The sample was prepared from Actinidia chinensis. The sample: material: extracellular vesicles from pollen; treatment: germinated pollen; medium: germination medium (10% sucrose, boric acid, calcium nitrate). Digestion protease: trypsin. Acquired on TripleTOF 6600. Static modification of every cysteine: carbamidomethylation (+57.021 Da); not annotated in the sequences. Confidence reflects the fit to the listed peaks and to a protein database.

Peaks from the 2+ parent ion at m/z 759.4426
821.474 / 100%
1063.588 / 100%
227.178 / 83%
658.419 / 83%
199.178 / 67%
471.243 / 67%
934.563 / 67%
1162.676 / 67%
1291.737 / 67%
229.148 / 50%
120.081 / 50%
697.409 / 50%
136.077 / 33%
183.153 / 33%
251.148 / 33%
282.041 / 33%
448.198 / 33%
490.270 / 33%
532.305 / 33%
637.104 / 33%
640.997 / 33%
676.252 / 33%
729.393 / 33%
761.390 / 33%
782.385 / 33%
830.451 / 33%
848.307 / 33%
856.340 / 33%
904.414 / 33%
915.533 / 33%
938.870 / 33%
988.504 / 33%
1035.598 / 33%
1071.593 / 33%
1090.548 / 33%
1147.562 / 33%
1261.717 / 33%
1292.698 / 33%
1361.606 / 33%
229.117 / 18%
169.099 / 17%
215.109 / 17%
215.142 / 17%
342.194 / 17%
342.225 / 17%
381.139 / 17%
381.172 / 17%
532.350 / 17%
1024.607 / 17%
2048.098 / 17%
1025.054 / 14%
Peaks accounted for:
mz,ion
658.419,y6
821.474,y7 +Y
934.563,y8 +L
1063.588,y9 +E
532.305,y9^2+
1162.676,y10 +V
1291.737,y11 +E
227.178,b2 +IL
697.409,b6
199.178,a2
471.243,int. LEVE
136.077,imm Y
Candidate: ILEVELYPTLLSK (prob. 99%)
Molecular formula: C72H120N14O21 | Error: -3.0 ppm | Cleavages seen: 6 of 12 | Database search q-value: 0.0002 | Source protein: Protease Do-like (CEY00_Acc03975, A0A2R6RU68) | Measured neutral mass: 1516.871 Da